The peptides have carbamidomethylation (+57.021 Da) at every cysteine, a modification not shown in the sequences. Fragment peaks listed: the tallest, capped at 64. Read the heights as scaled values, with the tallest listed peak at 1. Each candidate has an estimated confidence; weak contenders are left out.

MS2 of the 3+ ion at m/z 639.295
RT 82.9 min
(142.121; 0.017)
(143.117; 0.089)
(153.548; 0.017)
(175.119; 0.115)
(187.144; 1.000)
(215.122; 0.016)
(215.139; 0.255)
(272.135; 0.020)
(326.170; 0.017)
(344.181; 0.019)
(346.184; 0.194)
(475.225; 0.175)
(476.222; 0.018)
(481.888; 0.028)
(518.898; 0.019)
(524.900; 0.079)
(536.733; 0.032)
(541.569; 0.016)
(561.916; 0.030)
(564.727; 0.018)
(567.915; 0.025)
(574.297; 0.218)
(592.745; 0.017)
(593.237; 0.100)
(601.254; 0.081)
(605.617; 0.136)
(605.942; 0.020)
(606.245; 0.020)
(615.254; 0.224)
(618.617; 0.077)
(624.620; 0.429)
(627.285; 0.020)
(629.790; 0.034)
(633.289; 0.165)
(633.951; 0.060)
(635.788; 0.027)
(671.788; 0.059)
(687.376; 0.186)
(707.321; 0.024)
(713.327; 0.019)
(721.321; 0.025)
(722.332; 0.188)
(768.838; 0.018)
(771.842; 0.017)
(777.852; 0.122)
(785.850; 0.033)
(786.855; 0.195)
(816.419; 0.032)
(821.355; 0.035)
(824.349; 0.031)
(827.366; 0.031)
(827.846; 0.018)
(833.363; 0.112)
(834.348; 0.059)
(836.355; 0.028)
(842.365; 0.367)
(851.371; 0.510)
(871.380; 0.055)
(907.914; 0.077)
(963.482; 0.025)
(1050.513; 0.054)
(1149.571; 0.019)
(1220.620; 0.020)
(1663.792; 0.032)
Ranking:
  TLEEGQAVSFEIVEGNR with a calcium ion in place of two protons (+37.947 Da); the site is not settled [90%]
From protein: Cold shock protein CspB (cspB, P32081)
Protein positions: 40-56
Taxon: Bacillus subtilis
Observed mass: 1914.863 Da
Annotated peaks: y1 at 175.119, y3 at 346.184, y4 at 475.225, y5 at 574.297, y6 at 687.376, y7 at 816.419, y8 at 963.482, y9 at 1050.513, y11 at 1220.620, y14 2+ at 786.855, y14 3+ at 524.900, y15 2+ at 851.371, y15 3+ at 567.915, y16 2+ at 907.914, b2 at 215.139, b3 at 344.181, y2-NH3 at 272.135, y14-H2O 2+ at 777.852, y15-H2O 2+ at 842.365, b3-H2O at 326.170, a2 at 187.144, precursor-H2O 3+ at 633.289

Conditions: Species in the dataset: Escherichia coli and Bacillus subtilis subsp. subtilis 6051-HGW. Cell pellets lysed in SDS/DTT buffer at 95 °C, FASP tryptic digestion; 400-800 ng peptides on C18 precolumn and 50 cm PepMap C18 column, 140 min gradient, Q Exactive Plus, MS1 resolution 70,000, data-dependent MS/MS. The protein sample was treated with trypsin for digestion. Which instrument and fragmentation? Q Exactive Plus and HCD.